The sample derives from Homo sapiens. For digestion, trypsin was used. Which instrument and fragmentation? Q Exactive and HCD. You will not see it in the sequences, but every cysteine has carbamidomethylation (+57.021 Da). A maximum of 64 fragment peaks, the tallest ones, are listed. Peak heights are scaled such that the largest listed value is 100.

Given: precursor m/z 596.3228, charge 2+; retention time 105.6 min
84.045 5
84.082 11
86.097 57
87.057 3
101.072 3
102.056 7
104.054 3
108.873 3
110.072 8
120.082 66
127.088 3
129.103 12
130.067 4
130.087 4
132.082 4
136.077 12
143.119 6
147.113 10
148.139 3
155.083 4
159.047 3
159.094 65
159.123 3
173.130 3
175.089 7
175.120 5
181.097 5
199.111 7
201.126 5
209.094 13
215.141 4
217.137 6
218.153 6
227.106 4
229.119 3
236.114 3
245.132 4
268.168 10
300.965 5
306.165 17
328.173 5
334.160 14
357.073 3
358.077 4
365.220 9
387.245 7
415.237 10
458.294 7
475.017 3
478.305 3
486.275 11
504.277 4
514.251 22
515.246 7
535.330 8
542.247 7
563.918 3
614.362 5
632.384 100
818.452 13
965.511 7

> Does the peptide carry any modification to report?
No modification to report.

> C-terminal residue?
Lysine, written K.

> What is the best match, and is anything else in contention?
EPFWPGLFAK, 99%

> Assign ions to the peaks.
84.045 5 imm E-H2O
84.082 11 imm K-NH3
86.097 57 imm L/I
87.057 3 unassigned
101.072 3 unassigned
102.056 7 a(1)
104.054 3 unassigned
108.873 3 unassigned
110.072 8 unassigned
120.082 66 imm F
127.088 3 internal PG-CO
129.103 12 y(1)-H2O
130.067 4 unassigned
130.087 4 y(1)-NH3
132.082 4 unassigned
136.077 12 unassigned
143.119 6 unassigned
147.113 10 y(1)
148.139 3 unassigned
155.083 4 internal PG
159.047 3 unassigned
159.094 65 imm W
159.123 3 unassigned
173.130 3 unassigned
175.089 7 unassigned
175.120 5 unassigned
181.097 5 unassigned
199.111 7 a(2)
201.126 5 y(2)-NH3
209.094 13 b(2)-H2O
215.141 4 unassigned
217.137 6 internal PF-CO
218.153 6 y(2)
227.106 4 b(2)
229.119 3 unassigned
236.114 3 unassigned
245.132 4 internal PF
268.168 10 y(5)^2
300.965 5 unassigned
306.165 17 internal FW-CO
328.173 5 unassigned
334.160 14 internal FW
357.073 3 unassigned
358.077 4 unassigned
365.220 9 y(3)
387.245 7 unassigned
415.237 10 internal PGLF
458.294 7 unassigned
475.017 3 unassigned
478.305 3 y(4)
486.275 11 internal PGLFA
504.277 4 unassigned
514.251 22 unassigned
515.246 7 unassigned
535.330 8 y(5)
542.247 7 b(4)-H2O
563.918 3 unassigned
614.362 5 unassigned
632.384 100 y(6)
818.452 13 y(7)
965.511 7 y(8)